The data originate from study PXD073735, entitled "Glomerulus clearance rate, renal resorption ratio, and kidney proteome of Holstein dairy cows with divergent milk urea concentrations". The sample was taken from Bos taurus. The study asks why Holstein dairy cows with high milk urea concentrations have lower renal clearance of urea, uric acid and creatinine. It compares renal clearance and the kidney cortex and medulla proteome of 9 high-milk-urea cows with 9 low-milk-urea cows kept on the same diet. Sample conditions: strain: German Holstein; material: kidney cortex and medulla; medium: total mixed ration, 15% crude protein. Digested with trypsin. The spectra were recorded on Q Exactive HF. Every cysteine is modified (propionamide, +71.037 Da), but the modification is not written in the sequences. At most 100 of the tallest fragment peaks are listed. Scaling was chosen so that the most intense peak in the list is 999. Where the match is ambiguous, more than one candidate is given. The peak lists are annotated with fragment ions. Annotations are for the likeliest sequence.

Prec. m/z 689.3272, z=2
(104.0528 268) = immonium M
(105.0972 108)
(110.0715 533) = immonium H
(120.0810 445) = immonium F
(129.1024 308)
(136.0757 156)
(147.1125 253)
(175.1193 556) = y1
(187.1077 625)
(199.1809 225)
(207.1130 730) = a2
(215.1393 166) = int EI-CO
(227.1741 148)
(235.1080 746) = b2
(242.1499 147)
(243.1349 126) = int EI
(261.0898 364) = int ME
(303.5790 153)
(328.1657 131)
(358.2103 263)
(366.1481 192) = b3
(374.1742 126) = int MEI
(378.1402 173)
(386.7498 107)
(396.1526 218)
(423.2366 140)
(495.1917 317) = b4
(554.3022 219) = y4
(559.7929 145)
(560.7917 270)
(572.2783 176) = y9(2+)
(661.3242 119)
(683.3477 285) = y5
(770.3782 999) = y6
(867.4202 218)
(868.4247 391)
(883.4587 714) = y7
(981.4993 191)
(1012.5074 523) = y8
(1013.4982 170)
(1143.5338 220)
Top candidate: SFMEISEELHR
ID confidence: near certain, 99%
Other candidates: none
Molecular formula: C59H92N16O20S | Theoretical neutral mass: 1376.6395 Da | Matched intensity: 61% | Bonds covered: 7 of 10 | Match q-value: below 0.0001 | Organism: Bos taurus | Neutral mass: 1376.640 Da